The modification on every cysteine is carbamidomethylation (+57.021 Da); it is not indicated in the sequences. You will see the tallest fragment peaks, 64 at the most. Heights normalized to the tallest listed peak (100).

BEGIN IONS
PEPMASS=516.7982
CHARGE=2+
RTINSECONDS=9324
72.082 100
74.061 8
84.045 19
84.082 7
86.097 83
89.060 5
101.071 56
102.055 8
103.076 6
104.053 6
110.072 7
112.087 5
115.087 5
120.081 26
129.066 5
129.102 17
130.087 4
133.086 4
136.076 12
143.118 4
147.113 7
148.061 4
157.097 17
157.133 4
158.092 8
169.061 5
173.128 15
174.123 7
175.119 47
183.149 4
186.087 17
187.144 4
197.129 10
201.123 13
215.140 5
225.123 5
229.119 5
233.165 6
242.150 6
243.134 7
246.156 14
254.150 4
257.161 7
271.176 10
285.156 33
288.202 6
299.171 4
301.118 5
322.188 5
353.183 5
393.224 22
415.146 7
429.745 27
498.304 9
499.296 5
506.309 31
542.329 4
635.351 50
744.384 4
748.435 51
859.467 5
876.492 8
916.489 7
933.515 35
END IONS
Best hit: VGQIELFAR (confidence 50%); VGQLELFAR (confidence 50%)
Mass alone cannot separate the I and L versions.
Peak identities (first sequence): V immonium 72.082; E-H2O immonium 84.045; L/I immonium 86.097; Q immonium 101.071; E immonium 102.055; R-NH3 immonium 112.087; F immonium 120.081; a2 129.102; b2 157.097; y1-NH3 158.092; y1 175.119; internal GQ 186.087; internal IE-CO 215.140; internal IE-H2O 225.123; internal QI 242.150; internal IE 243.134; y2 246.156; a3 257.161; b3 285.156; internal GQI 299.171; y3 393.224; y7-H2O++ 429.745; y4 506.309; y5 635.351; y6 748.435; y7-NH3 859.467; y7 876.492; y8-NH3 916.489; y8 933.515

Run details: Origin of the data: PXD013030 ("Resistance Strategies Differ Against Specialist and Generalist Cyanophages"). The sample: organism: Synechococcus; treatment: cyanophage infection. The proteins were cleaved with trypsin. Acquisition details: instrument Q Exactive, fragmentation HCD.